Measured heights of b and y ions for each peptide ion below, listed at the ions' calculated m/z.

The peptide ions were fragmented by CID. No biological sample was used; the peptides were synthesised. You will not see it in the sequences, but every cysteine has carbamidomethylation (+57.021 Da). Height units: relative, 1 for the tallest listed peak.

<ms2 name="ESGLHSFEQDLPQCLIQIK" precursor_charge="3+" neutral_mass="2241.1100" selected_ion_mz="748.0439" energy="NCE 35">
<masses>217.082 251.173 260.197 274.103 306.143 379.677 387.187 387.731 388.255 444.198 451.760 500.286 501.340 508.228 524.246 556.828 565.741 611.278 614.342 614.424 622.283 670.810 678.371 734.839 758.347 774.454 814.854 871.396 887.389 902.513 927.938 928.472 985.014 991.967 999.566 1013.525 1015.448 1048.510 1057.041 1112.650 1130.475 1227.677 1243.559 1340.612 1355.735 1468.670 1484.778 1631.846</masses>
<heights>0.01 0.01 0.04 0.01 0.01 0.01 0.02 0.02 0.11 0.01 0.01 1.00 0.24 0.01 0.01 0.16 0.12 0.01 0.11 0.11 0.20 0.05 0.03 0.03 0.02 0.11 0.05 0.13 0.03 0.06 0.13 0.23 0.03 0.15 0.66 0.01 0.03 0.28 0.01 0.07 0.07 0.03 0.29 0.01 0.01 0.01 0.01 0.01</heights>
<ann>"b2+" "y4++" "y2+" "b3+" "b6++" "b7++" "b4+" "y6++" "y3+" "b8++" "y7++" "y8++" "y4+" "b9++" "b5+" "y9++" "b10++" "b6+" "y10++" "y5+" "b11++" "b12++" "y11++" "b13++" "b7+" "y6+" "b14++" "b15++" "b8+" "y7+" "b16++" "y15++" "y16++" "b17++" "y8+" "y17++" "b9+" "b18++" "y18++" "y9+" "b10+" "y10+" "b11+" "b12+" "y11+" "b13+" "y12+" "y13+"</ann>
</ms2>

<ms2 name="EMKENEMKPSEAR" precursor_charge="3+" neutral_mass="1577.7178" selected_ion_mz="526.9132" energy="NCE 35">
<masses>175.119 195.096 246.156 259.618 261.090 280.145 316.639 344.193 375.199 381.160 389.185 409.713 446.681 462.231 474.234 518.228 531.256 559.254 559.283 595.777 602.770 632.271 659.825 667.292 687.378 725.345 761.313 818.419 892.354 1020.449 1061.504 1117.502</masses>
<heights>0.07 0.02 0.74 0.01 0.06 0.18 0.01 0.07 0.06 0.03 0.06 0.77 0.08 0.17 0.10 0.67 0.08 1.00 1.00 0.21 0.34 0.09 0.21 0.24 0.07 0.23 0.07 0.01 0.05 0.01 0.01 0.01</heights>
<ann>"y1+" "b3++" "y2+" "b4++" "b2+" "y5++" "b5++" "y6++" "y3+" "b6++" "b3+" "y7++" "b7++" "y4+" "y8++" "b4+" "y9++" "b9++" "y5+" "y10++" "b10++" "b5+" "y11++" "b11++" "y6+" "y12++" "b6+" "y7+" "b7+" "b8+" "y9+" "b9+"</ann>
</ms2>

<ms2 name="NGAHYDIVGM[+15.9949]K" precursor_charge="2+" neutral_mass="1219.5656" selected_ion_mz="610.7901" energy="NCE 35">
<masses>172.072 243.109 272.119 282.165 294.148 339.678 351.170 380.168 386.175 421.210 450.238 464.220 489.739 525.258 537.737 543.231 553.769 563.322 658.258 678.349 771.342 841.412 870.410 927.432 978.471 1049.508 1074.467 1106.530</masses>
<heights>0.01 0.10 0.01 0.01 0.04 0.01 0.20 0.25 0.04 0.01 0.18 0.03 1.00 0.25 0.02 0.20 0.35 0.34 0.26 0.27 0.17 0.64 0.34 0.11 0.46 0.03 0.13 0.01</heights>
<ann>"b2+" "b3+" "b5++" "y5++" "y2+" "y6++" "y3+" "b4+" "b7++" "y7++" "y4+" "b9++" "y8++" "y9++" "b10++" "b5+" "y10++" "y5+" "b6+" "y6+" "b7+" "y7+" "b8+" "b9+" "y8+" "y9+" "b10+" "y10+"</ann>
</ms2>

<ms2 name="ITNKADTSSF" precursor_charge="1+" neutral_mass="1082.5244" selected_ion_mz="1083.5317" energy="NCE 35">
<masses>329.182 340.150 441.198 457.277 528.314 556.225 627.262 643.341 744.389 755.357 831.421 869.400 918.453 970.448</masses>
<heights>0.03 0.01 0.02 0.32 0.51 0.01 0.03 1.00 0.79 0.39 0.90 0.59 0.95 0.17</heights>
<ann>"b3+" "y3+" "y4+" "b4+" "b5+" "y5+" "y6+" "b6+" "b7+" "y7+" "b8+" "y8+" "b9+" "y9+"</ann>
</ms2>